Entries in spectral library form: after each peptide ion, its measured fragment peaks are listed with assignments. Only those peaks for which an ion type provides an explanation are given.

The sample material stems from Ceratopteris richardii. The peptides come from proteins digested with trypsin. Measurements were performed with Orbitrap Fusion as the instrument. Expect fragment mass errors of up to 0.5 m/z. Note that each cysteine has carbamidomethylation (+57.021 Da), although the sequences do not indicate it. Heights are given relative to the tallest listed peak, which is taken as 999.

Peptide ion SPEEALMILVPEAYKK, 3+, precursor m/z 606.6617
368.4 : 306 "y6++"; 417.9 : 137 "y7++"; 492.8 : 295 "b9++"
531.1 : 88 "y9++"; 577.9 : 572 "y15+++"; 596.5 : 138 "y10++"
627.3 : 64 "b6"; 688.4 : 166 "y12++"; 735.4 : 999 "y6"
736.4 : 410 "y6 iso1"; 753.1 : 240 "y13++"; 758.3 : 127 "b7"
759.3 : 73 "b7 iso1"; 772.5 : 74 "b14++"; 817.7 : 461 "y14++"
834.5 : 197 "y7"; 871.4 : 327 "b8"; 872.3 : 184 "b8 iso1"
947.6 : 78 "y8"; 984.5 : 257 "b9"; 1083.6 : 69 "b10"
How sure: 0.99

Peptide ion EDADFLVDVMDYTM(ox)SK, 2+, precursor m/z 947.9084
482.3 : 205 "y4"; 560.4 : 180 "b5-H2O"; 673.3 : 246 "b6-H2O"
790.5 : 336 "b7"; 891.5 : 797 "y7"; 892.3 : 514 "y7 iso1"
905.6 : 198 "b8"; 1004.6 : 386 "b9"; 1105.5 : 999 "y9"
1204.6 : 445 "y10"
How sure: 0.95